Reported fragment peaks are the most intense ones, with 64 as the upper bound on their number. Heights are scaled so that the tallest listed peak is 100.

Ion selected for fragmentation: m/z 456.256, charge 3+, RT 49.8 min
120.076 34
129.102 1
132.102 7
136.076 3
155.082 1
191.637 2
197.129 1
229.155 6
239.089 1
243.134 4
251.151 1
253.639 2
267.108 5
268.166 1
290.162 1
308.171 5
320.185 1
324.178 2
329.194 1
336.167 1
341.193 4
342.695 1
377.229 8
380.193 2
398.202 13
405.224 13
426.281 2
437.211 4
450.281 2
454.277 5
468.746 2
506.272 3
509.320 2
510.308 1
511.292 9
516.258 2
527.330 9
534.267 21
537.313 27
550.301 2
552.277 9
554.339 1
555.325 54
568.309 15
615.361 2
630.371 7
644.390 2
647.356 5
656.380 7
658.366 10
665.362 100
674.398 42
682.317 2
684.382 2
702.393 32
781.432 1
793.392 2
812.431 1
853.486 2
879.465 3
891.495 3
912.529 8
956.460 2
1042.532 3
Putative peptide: SPRITFPGLHEL (0.99)
Theoretical neutral mass: 1365.7405 Da; Intensity explained: 75%; Backbone bonds with an ion: 8 of 11; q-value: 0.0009; Protein match: Tyrosine-protein kinase Lck (LCK, P06239); Residues: 194-205; Protein's organism: Homo sapiens; Stretches of unproven order: S1-R3, H10-E11
Peak annotations: 132.102 [y1] | 155.082 [PG internal] | 243.134 [y2-H2O] | 251.151 [LH internal] | 267.108 [HE internal] | 268.166 [PGL internal] | 308.171 [GLH internal] | 324.178 [y6-H2O++] | 341.193 [b3] | 342.695 [b6-H2O++] | 380.193 [y3-H2O] | 398.202 [y3] | 405.224 [PGLH internal] | 426.281 [a4] | 437.211 [GLHE internal] | 454.277 [b4] | 511.292 [y4] | 527.330 [a5] | 534.267 [PGLHE internal] | 537.313 [b5-H2O] | 550.301 [y5-H2O] | 555.325 [b5] | 568.309 [y5] | 615.361 [PRITF internal] | 647.356 [y6-H2O] | 665.362 [y6] | 674.398 [a6] | 684.382 [b6-H2O] | 702.393 [b6] | 781.432 [b7-H2O] | 812.431 [y7]

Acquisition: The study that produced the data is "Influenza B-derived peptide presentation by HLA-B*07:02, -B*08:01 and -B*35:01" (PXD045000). This sample is of Homo sapiens origin. Recorded for this sample: strain: C1R.B*07:02; material: B-lymphoblastoid cells; genotype: transfected with HLA-B*07:02; treatment: uninfected; extract: HLA class I peptides immunopurified with W6/32 antibody; fraction: pool 8. Enzyme field: none; sample not digested. Note that the instrument was Q Exactive.